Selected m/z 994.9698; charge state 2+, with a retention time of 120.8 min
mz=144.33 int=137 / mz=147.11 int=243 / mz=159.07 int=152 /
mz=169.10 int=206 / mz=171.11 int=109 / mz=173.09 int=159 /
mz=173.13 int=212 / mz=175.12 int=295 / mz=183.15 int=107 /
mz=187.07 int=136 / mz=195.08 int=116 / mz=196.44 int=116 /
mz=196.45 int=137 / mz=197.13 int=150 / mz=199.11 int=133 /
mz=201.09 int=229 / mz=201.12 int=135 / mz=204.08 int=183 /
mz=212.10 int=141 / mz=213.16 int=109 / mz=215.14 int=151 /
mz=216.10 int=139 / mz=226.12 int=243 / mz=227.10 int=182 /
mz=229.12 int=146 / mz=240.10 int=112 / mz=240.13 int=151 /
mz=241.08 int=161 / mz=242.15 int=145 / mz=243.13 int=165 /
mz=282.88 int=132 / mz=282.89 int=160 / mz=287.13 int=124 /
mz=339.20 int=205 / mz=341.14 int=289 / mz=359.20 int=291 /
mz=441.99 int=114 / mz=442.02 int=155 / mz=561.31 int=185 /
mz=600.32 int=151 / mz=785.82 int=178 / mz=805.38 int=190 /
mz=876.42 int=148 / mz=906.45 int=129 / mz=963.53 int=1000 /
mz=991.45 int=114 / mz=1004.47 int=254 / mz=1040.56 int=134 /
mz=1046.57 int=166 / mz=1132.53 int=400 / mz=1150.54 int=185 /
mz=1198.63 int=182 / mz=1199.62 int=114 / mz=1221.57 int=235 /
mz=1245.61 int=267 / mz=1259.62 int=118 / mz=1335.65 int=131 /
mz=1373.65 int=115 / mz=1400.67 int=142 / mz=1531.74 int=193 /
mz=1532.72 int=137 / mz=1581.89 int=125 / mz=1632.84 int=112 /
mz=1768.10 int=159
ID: AEEGAGTQLQQAEDWLSR
ID confidence: 0.99
Next best: nothing close
Modified residues: none
Share of listed intensity explained: 21%
Bond coverage: 9 of 17
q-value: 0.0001
Organism: Sparus aurata
Neutral mass: 1987.925 Da
Assignments: 175.12 (y1), 561.31 (y4), 805.38 (y6), 876.42 (y7), 1004.47 (y8), 1132.53 (y9), 1245.61 (y10), 1531.74 (y13), 201.09 (b2), 173.09 (a2), 287.13 (int(GTQ))

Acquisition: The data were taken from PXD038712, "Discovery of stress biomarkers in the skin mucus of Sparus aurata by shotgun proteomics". The sample material stems from Sparus aurata. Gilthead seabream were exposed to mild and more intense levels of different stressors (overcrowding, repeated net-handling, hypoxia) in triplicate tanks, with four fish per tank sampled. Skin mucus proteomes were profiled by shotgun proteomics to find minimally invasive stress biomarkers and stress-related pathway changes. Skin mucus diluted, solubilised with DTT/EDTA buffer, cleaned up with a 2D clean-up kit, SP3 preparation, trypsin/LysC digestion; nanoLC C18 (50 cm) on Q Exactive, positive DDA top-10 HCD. Sample details: material: skin mucus; treatment: hypoxia. The peptides come from proteins digested with trypsin. Note that the instrument was Q Exactive.